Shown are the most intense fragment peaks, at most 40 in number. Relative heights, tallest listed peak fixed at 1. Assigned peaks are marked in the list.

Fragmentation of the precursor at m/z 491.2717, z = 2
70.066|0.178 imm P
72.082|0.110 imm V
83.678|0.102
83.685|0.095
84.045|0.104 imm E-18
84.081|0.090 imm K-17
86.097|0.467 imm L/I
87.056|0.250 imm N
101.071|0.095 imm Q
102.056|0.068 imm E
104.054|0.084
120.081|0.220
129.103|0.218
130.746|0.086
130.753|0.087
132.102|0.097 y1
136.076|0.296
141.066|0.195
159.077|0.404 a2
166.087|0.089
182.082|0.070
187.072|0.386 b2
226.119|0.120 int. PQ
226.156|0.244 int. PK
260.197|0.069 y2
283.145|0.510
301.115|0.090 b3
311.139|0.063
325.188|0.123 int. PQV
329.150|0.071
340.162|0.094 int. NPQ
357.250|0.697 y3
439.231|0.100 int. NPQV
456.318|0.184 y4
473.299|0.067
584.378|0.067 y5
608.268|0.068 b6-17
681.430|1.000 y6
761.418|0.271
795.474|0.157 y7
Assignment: GENPQVPKL
ID confidence: very strong
Mods: none; Intensity explained: 68%; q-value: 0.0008; Measured neutral mass: 980.529 Da; Order taken from the database: G1-E2

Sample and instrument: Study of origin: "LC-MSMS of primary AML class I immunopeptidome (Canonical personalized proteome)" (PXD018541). Species: Homo sapiens. Recorded for this sample: material: xenograft tumor from NSG mouse; clinical group: acute myeloid leukemia; extract: MHC class I peptides. Undigested sample; no protease applied. MS/MS acquired on Q Exactive HF.